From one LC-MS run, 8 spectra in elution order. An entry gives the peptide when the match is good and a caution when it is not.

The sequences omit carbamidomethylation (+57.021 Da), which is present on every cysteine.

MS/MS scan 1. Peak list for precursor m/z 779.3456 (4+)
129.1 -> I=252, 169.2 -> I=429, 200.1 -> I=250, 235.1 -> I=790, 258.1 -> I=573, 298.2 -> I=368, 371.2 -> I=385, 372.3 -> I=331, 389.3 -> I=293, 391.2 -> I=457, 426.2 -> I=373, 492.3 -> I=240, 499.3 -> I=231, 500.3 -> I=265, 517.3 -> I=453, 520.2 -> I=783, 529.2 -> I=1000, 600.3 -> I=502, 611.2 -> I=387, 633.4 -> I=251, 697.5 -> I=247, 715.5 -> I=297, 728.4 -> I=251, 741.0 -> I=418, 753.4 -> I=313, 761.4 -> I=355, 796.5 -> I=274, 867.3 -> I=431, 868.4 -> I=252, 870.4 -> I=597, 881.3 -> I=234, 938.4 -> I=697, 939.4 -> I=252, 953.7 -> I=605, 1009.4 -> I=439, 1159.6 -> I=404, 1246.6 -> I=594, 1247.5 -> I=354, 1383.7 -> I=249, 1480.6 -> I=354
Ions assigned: 529.2 = y4, 938.4 = b10, 953.7 = y18^2, 870.4 = y8, 1246.6 = y12, 600.3 = y5, 1009.4 = b11, 867.3 = b9, 741.0 = y14^2, 1159.6 = y11, 1247.5 = y12 iso1, 1480.6 = y14, 753.4 = b16^2, 939.4 = b10 iso1, 129.1 = b2, 868.4 = b9 iso1, 728.4 = y6, 1383.7 = y13
Putative IDs:
  AGQPHSSSDAAQAPAEQPHSSSDAAQAPCPR picked at isotope +1 [0.85]
Formula: C125H193N43O49S
Organism: Homo sapiens

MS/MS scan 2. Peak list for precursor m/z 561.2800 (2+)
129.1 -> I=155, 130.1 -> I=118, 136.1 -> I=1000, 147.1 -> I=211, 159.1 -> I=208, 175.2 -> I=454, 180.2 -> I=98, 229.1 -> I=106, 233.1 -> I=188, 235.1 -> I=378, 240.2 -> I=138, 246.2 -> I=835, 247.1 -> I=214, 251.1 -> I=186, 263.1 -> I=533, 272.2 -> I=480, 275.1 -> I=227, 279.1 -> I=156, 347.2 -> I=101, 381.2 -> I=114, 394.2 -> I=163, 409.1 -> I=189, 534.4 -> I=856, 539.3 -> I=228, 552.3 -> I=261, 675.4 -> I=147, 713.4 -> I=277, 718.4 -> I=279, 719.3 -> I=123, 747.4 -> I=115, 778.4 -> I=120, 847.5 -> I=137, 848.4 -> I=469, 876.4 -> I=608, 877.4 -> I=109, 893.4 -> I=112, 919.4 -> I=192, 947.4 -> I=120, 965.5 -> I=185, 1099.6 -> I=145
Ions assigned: 246.2 = y2, 876.4 = b8, 848.4 = a8, 175.2 = y1, 713.4 = y6, 552.3 = precursor-H2O^2, 159.1 = b2, 919.4 = a9, 409.1 = b4, 240.2 = b3-H2O, 847.5 = y7-NH3, 947.4 = b9, 747.4 = b7, 381.2 = a4, 877.4 = b8 iso1, 229.1 = y2-NH3
Putative IDs:
  GTVEPQLEAR and a sodium ion in place of a proton (+21.982 Da), position not fixed by the fragments [0.90]
Organism: Homo sapiens

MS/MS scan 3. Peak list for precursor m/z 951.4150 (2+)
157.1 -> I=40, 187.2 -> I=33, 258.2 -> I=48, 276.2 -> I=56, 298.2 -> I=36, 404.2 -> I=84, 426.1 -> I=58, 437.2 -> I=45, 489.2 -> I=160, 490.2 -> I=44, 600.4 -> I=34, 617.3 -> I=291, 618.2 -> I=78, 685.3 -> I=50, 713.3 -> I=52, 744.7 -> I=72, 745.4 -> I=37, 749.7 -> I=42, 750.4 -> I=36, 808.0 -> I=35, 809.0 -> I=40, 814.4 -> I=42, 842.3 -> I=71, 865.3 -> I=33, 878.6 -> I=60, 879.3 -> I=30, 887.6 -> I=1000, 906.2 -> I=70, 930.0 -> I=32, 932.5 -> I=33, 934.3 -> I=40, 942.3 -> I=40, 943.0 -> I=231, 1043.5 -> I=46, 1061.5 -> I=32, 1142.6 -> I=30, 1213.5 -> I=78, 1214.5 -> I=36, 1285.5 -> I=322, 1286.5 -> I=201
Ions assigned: 1285.5 = b11, 617.3 = y5, 1286.5 = b11 iso1, 404.2 = y3, 618.2 = y5 iso1, 842.3 = b7, 713.3 = b6, 685.3 = a6, 258.2 = a3, 437.2 = b4, 809.0 = y13^2, 157.1 = b2, 932.5 = y8
Putative IDs:
  VGEEFEEQTVDGRPCK, carrying a sodium ion in place of a proton (+21.982 Da) at an undetermined site [0.90]
Organism: Homo sapiens

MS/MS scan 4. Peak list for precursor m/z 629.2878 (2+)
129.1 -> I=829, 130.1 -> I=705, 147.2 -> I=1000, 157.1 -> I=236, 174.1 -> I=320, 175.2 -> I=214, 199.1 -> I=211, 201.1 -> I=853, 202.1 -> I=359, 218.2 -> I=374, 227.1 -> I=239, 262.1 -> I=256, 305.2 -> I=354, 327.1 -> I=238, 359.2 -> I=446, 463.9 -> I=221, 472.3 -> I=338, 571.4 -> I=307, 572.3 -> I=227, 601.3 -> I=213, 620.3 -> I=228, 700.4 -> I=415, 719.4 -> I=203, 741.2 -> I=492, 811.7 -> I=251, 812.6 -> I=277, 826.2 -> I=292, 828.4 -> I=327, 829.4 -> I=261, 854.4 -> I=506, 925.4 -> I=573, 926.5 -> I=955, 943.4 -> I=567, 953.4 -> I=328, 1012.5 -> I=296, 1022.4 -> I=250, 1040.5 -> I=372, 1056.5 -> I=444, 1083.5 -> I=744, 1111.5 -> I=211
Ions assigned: 147.2 = y1, 201.1 = y2-NH3, 129.1 = y1-H2O, 943.4 = y8, 854.4 = b7, 741.2 = b6, 1056.5 = y9, 218.2 = y2, 1040.5 = b9, 305.2 = y3, 472.3 = y8^2, 953.4 = b8, 828.4 = y7, 174.1 = a2, 1012.5 = a9, 1022.4 = b9-H2O, 620.3 = precursor-H2O^2, 1111.5 = b10
Putative IDs:
  NSLDCEIVSAK and a sodium ion in place of a proton (+21.982 Da), position not fixed by the fragments [0.90]
Organism: Homo sapiens

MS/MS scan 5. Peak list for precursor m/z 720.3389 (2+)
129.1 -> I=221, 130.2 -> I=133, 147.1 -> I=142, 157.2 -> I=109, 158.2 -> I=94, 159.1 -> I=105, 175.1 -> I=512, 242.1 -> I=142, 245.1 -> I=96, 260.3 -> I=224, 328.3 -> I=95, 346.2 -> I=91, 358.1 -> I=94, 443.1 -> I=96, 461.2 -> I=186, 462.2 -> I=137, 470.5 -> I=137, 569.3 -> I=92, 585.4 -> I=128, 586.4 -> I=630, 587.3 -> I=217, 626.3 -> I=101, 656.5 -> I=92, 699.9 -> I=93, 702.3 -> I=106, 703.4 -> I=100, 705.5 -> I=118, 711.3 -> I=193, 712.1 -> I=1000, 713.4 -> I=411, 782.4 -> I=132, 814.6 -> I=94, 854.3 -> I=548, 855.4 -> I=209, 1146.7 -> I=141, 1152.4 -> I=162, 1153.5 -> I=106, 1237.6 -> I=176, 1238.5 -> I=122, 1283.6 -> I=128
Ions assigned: nothing assigned
Putative IDs: no reliable match

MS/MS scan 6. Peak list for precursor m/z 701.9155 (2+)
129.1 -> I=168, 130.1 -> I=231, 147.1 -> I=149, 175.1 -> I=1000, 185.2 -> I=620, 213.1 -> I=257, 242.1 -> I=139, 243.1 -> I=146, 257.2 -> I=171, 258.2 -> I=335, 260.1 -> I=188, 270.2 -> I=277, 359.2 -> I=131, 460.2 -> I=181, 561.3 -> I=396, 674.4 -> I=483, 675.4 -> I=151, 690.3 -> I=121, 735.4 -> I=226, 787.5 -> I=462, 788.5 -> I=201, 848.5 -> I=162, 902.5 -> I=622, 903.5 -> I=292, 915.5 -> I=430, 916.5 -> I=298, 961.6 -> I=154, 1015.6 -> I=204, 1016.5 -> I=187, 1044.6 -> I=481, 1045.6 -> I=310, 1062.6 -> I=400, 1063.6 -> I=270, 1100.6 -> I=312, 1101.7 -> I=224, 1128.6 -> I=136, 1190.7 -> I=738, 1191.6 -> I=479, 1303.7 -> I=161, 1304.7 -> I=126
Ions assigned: 1190.7 = y11, 902.5 = b9, 185.2 = a2, 1191.6 = y11 iso1, 1062.6 = y9, 258.2 = y2-NH3, 903.5 = b9 iso1, 270.2 = b3, 1063.6 = y9 iso1, 213.1 = b2, 130.1 = y1-NH3, 735.4 = y6, 1015.6 = b10, 257.2 = y2-H2O, 129.1 = y1-H2O, 848.5 = y7, 1303.7 = y12, 961.6 = y8, 147.1 = y1, 242.1 = a3, 1128.6 = b11, 359.2 = y6-H2O^2, 1304.7 = y12 iso1
Putative IDs:
  VLGATLLPDLIQK with a sodium ion in place of a proton (+21.982 Da) (unlocalised) [0.90]
Organism: Homo sapiens

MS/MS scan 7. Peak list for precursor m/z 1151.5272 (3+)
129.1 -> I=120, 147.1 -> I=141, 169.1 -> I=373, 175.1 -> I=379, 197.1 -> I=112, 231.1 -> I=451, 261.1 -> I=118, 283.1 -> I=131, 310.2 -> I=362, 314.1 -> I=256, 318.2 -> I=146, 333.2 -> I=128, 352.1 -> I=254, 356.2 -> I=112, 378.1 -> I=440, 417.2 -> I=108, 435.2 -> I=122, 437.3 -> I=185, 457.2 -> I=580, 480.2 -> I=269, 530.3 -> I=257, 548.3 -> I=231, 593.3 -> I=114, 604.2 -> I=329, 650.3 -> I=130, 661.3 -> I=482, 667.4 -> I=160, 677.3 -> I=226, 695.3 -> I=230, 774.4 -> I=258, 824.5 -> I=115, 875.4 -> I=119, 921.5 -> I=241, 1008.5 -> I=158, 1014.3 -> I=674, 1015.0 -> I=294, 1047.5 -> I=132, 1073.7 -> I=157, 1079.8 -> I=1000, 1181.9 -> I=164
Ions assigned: 1079.8 = y29^3, 1014.3 = y27^3, 661.3 = b6, 175.1 = y1, 480.2 = y7^2, 314.1 = b3, 1181.9 = y21^2, 1047.5 = y28^3, 824.5 = y13^2
Putative IDs:
  TDPVPEEGEDVAATISATETLSEEEQEELRR with a sodium ion in place of a proton (+21.982 Da); the site is not settled [0.40]

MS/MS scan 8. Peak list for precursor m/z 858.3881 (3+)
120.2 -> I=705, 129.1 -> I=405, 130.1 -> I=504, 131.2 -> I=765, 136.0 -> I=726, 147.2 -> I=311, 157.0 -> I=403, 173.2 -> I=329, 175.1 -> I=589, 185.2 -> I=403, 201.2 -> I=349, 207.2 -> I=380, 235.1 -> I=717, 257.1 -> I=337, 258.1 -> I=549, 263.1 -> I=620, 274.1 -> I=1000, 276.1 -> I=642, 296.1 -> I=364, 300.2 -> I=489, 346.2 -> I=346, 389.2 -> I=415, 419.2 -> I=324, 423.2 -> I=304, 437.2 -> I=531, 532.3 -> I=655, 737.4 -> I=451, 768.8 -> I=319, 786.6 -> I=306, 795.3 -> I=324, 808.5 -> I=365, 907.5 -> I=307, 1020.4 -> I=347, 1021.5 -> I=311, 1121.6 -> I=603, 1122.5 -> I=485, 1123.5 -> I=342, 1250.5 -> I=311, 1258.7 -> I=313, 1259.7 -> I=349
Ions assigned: 136.0 = immonium Y, 532.3 = y4, 175.1 = y1, 157.0 = a2 or y1-H2O, 185.2 = b2, 419.2 = y3, 907.5 = y15^2
Putative IDs:
  LAQTGECDPEEIYQAAHQLEDR [0.60]

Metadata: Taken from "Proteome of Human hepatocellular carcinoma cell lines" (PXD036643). Taxon: Homo sapiens. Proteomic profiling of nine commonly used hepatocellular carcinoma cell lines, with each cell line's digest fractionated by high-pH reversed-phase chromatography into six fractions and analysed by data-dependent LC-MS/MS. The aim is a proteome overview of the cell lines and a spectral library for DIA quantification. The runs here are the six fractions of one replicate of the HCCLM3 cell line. Recorded for this sample: run type: fraction series; strain: HCCLM3; material: cultured cells; health: hepatocellular carcinoma; medium: DMEM with 10% fetal bovine serum; extract: whole-cell lysate tryptic peptides, high-pH reversed-phase fractionated; fraction: 1. Enzyme used for proteolysis: trypsin. For these measurements the instrument was Q Exactive HF and fragmentation was done by HCD. The fragment scans are low resolution (about ±0.5 m/z).